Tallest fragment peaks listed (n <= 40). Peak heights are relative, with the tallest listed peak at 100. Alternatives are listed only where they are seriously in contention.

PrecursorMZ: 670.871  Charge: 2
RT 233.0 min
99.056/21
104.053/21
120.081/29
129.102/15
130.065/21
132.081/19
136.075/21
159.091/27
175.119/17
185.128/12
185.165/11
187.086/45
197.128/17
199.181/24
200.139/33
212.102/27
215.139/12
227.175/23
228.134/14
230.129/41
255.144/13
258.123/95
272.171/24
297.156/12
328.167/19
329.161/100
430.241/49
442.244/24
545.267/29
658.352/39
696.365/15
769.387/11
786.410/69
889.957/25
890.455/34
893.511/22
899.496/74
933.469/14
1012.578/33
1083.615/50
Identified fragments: 159.09 = imm(W); 175.12 = y1; 185.13 = internal-AL; 199.18 = internal-LL-CO; 227.18 = internal-LL; 230.13 = a2; 255.14 = y2-NH3; 258.12 = b2; 272.17 = y2; 329.16 = b3; 430.24 = y4; 442.24 = b4; 545.27 = y5; 658.35 = y6; 769.39 = y7-NH3; 786.41 = y7; 899.50 = y8; 1012.58 = y9; 1083.62 = y10
Best hit: AWALLQLDGTPR (very high)
Mods: none; Backbone bonds with an ion: 9 of 11; Taxon: Homo sapiens; Measured neutral mass: 1339.727 Da; Residues whose order the peaks leave open: A1-W2, G9-T10

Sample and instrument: Taxonomy: Homo sapiens. Experimental condition: material: peripheral blood mononuclear cell nuclear extract; treatment: none (nuclear proteome); extract: nuclear extract, FASP digest; method: label-free, SAX fractionation; fraction: SAX pH 8. Enzyme: trypsin. Which fragmentation method? HCD.